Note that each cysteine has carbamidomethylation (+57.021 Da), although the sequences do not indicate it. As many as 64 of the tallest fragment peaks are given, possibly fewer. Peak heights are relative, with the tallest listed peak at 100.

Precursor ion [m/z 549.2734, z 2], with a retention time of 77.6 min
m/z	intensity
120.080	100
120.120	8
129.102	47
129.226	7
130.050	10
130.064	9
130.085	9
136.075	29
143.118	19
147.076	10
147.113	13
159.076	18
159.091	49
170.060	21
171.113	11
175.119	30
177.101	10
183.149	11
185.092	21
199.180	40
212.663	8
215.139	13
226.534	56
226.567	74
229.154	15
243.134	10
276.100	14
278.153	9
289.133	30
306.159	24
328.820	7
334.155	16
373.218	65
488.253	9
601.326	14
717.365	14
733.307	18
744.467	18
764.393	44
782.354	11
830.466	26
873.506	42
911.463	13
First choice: WFYIDPTR - 99%
Elemental formula: C54H72N12O13; Calculated monoisotopic mass: 1096.5342 Da; Cleavages seen: 6 of 7; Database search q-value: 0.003; Measured neutral mass: 1096.532 Da
Fragment matches:
- imm F, 120.080
- y3, 373.218
- imm W, 159.091
- y6, 764.393
- y1, 175.119
- imm Y, 136.075
- a2, 306.159
- b2, 334.155
- y5, 601.326
- y7, 911.463
- y4, 488.253

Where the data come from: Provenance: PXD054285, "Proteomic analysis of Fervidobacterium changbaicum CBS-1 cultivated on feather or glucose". The sample was sourced from Fervidobacterium changbaicum. Experimental condition: strain: CBS-1; genome: CP026721. Digest: trypsin. Instrument for these spectra: Orbitrap Exploris 480.